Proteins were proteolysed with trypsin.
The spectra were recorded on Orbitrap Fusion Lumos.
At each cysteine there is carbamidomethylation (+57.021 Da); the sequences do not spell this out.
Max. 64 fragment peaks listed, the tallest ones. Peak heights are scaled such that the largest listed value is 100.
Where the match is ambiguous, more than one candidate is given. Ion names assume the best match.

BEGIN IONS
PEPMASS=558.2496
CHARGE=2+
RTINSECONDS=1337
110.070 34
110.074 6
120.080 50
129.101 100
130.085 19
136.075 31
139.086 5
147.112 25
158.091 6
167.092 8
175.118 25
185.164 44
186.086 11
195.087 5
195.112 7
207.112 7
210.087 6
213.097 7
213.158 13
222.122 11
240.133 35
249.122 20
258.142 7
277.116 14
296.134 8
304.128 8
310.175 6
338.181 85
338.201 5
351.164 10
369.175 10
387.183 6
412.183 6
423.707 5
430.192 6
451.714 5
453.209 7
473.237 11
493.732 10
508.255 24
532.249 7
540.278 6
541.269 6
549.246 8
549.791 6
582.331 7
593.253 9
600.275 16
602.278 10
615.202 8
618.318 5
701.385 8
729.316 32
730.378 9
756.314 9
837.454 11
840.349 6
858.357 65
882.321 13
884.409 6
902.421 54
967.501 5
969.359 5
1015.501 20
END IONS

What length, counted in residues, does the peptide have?
It has 8 residues.

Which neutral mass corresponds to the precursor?
1114.485 Da = 2 × (m/z − 1.00728).

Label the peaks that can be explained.
175.118 y1; 338.181 y2; 453.209 y3; 600.275 y4; 729.316 y5; 858.357 y6; 493.732 y7 2+; 258.142 b2; 387.183 b3; 158.091 y1-NH3; 840.349 y6-H2O; 240.133 b2-H2O; 369.175 b3-H2O; 549.246 parent-H2O 2+; 120.080 imm F; 136.075 imm Y

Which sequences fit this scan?
EKEEFDYR
ID confidence: 99%

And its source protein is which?
Na+/H+ antiporter (Fjoh_4062, A5FCK8), residues 336 to 343.

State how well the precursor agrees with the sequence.
Since the calculated m/z is 558.2538, the error works out to -7.6 ppm.

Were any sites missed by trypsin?
The sequence shows 1: after K2.

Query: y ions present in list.
y1, y2, y3, y4, y5, y6 and y7.